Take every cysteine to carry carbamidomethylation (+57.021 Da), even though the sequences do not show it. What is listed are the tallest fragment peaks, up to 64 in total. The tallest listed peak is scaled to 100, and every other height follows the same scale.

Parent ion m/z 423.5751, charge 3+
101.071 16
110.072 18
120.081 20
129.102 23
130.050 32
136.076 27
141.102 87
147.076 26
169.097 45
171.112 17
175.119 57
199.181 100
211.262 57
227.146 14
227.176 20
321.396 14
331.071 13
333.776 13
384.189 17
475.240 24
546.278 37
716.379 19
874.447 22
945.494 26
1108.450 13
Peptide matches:
#1 LIPAGTGLAYHR, 99%
Mods: none; Formula: C58H93N17O15; Species: Cupriavidus necator
Fragment assignments: y1 175.119 | y3 475.240 | y4 546.278 | y6 716.379 | y8 874.447 | y9 945.494 | b2 227.176 | a2 199.181 | PA-CO internal 141.102 | PA internal 169.097 | GL internal 171.112 | PAGTG internal 384.189 | immonium H 110.072 | immonium Y 136.076

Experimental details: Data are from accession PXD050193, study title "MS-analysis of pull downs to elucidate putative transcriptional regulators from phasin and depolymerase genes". Source species: Cupriavidus necator H16. The sample: strain: Re2058/pCB113 (derived from H16); material: promoter pull-down eluate from crude protein extract; medium: mineral salts medium with canola oil and urea; treatment: promoter DNA pull-down. The protease used was trypsin. The spectra were recorded on Q Exactive HF. Fragment peaks have been charge-reduced to 1+ wherever their charge could be determined.